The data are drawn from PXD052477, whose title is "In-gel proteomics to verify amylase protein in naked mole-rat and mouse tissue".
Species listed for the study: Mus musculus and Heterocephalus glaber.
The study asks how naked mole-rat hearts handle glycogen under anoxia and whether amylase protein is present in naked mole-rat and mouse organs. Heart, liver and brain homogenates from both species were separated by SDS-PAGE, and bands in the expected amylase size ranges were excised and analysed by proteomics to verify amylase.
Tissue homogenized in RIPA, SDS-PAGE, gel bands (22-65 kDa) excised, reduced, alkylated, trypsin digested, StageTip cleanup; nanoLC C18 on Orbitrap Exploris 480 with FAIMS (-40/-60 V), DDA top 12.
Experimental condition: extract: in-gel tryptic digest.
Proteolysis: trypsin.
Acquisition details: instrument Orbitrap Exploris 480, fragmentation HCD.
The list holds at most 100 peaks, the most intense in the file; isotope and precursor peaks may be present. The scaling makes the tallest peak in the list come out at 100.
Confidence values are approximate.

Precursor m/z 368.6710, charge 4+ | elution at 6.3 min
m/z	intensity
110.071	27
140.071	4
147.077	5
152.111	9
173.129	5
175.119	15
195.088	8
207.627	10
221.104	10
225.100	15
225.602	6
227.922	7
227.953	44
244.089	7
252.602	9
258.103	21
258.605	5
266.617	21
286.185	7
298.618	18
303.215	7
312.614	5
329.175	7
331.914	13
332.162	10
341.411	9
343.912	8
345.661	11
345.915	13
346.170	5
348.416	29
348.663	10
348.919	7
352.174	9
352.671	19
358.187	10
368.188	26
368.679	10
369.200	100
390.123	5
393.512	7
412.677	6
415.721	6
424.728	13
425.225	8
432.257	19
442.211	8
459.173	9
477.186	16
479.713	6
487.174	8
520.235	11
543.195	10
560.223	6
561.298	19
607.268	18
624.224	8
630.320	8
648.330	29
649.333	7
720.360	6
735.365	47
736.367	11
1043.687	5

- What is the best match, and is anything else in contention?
  M(ox)HDSHLSSEERK, probability 0.99

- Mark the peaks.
  110.071 imm(H) | 152.111 y2²⁺ | 207.627 y3-H2O²⁺ | 221.104 b2-CH4SO | 244.089 b4²⁺ | 286.185 y2-NH3 | 303.215 y2 | 312.614 b5²⁺ | 329.175 y8³⁺ | 331.914 y11⁴⁺ | 332.162 y11⁴⁺ M+1 | 352.671 p-CH4SO⁴⁺ | 358.187 y9³⁺ | 412.677 b7²⁺ | 415.721 y7-H2O²⁺ | 424.728 y7²⁺ | 432.257 y3 | 442.211 y11³⁺ | 477.186 internal-HDSH | 560.223 b5-CH4SO | 561.298 y4 | 624.224 b5 | 630.320 y5-H2O | 648.330 y5 | 649.333 y5 M+1 | 735.365 y6 | 736.367 y6 M+1